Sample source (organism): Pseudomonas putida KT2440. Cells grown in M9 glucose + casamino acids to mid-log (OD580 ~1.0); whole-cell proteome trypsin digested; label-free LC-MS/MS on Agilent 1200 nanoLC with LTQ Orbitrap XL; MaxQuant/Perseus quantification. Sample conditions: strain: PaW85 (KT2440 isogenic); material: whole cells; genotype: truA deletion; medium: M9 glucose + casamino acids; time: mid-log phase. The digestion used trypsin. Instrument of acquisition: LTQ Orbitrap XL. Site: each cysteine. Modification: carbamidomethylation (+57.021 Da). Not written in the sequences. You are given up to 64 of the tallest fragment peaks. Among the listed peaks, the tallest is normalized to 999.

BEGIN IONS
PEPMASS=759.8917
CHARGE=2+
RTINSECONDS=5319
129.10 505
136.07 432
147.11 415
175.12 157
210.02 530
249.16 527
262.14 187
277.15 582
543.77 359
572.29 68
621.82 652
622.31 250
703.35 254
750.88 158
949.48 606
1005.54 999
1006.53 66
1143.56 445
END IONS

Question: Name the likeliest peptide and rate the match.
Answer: IYVGHGITTSVEDK (high)

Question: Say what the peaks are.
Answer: y(1)-H2O+ (129.10); Imm-Y (136.07); y(1)+ (147.11); a(2)+ (249.16); y(2)+ (262.14); b(2)+ (277.15); y(10)++ (543.77); y(11)++ (572.29); y(12)++ (621.82); y(13)++ (703.35); precursor-H2O++ (750.88); y(9)+ (949.48); y(11)+ (1143.56)

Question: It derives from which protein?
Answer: Spermidine/putrescine import ATP-binding protein PotA (spuF, Q88CK1), residues 282 to 295.

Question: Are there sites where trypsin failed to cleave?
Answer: The peptide contains none.

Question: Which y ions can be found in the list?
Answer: y1, y2, y9, y10, y11, y12 and y13.